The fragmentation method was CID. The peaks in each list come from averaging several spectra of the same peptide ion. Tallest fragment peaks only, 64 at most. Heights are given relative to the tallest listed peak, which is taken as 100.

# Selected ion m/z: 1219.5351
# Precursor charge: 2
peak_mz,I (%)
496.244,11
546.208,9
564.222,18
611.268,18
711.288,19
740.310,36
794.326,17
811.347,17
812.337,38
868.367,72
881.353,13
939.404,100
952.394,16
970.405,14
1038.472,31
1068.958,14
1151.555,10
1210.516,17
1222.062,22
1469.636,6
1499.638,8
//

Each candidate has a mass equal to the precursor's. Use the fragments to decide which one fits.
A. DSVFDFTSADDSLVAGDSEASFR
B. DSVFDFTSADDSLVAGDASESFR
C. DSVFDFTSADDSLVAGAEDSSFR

Answer: C
The b and y ion matches total 11 for A, 11 for B and 14 for C.

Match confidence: firm, 99%
Annotation:
ion	m/z
y4+	496.244
y5+	611.268
y6+	740.310
y7+	811.347
y8+	868.367
y9+	939.404
y10+	1038.472
y11+	1151.555
y20++	1068.958
b5+	564.222
b6+	711.288
b7+	812.337
b9+	970.405
b14+	1499.638
b5-H2O+	546.208
b7-H2O+	794.326
b8-H2O+	881.353
b9-H2O+	952.394
precursor-H2O++	1210.516